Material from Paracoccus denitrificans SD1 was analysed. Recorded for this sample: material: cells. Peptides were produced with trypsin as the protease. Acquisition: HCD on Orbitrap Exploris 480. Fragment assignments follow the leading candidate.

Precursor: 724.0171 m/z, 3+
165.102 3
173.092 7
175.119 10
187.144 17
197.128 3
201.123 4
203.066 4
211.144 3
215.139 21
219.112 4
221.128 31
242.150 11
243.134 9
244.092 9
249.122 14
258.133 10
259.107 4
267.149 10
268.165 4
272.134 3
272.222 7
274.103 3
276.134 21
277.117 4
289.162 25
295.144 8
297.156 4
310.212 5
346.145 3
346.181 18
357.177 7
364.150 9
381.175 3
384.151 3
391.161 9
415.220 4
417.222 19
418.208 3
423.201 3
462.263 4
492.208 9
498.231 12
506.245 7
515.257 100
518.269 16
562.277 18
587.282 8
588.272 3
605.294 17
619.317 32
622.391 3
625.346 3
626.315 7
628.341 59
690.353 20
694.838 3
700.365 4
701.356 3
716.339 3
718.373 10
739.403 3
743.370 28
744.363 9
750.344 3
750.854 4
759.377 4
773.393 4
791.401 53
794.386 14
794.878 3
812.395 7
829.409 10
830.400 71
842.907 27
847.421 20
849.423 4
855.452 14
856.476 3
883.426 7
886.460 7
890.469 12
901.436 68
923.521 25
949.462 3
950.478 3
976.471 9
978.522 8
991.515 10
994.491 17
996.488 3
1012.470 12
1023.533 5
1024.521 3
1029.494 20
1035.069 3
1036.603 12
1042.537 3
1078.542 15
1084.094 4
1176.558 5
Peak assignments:
mz,ion
175.119,y1 +R
289.162,y2 +N
418.208,y3 +E
515.257,y4 +P
258.133,y4++
628.341,y5 +L
743.370,y6 +D
830.400,y7 +S
901.436,y8 +A
1029.494,y9 +Q
1176.558,y10 +F
249.122,b2 +TF
364.150,b3 +D
492.208,b4 +Q
605.294,b5 +L
718.373,b6 +L
847.421,b7 +E
994.491,b8 +F
272.134,y2-NH3
498.231,y4-NH3
812.395,y7-H2O
883.426,y8-H2O
1012.470,y9-NH3
506.245,y9-H2O++
346.145,b3-H2O
587.282,b5-H2O
588.272,b5-NH3
700.365,b6-H2O
701.356,b6-NH3
829.409,b7-H2O
976.471,b8-H2O
221.128,a2
203.066,internal SD
211.144,internal LP
215.139,internal LE-CO
242.150,internal QL
243.134,internal LE
244.092,internal DQ
259.107,internal EF-H2O
267.149,internal FF-CO
274.103,internal ASD
276.134,internal FQ
277.117,internal EF
295.144,internal FF
357.177,internal DQL
391.161,internal FDQ
423.201,internal FFQ
Call: TFDQLLEFFQASDLPENR (firm)
Elemental formula: C98H144N24O32
Calculated mass: 2169.0378 Da
Backbone bonds with an ion: 16 of 17
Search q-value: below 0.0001
Protein: Cobyrinic acid a,c-diamide synthase (Pden_0073, A1AY46)
Organism: Paracoccus denitrificans
Neutral mass: 2169.029 Da
Stretches of unproven order: T1-F2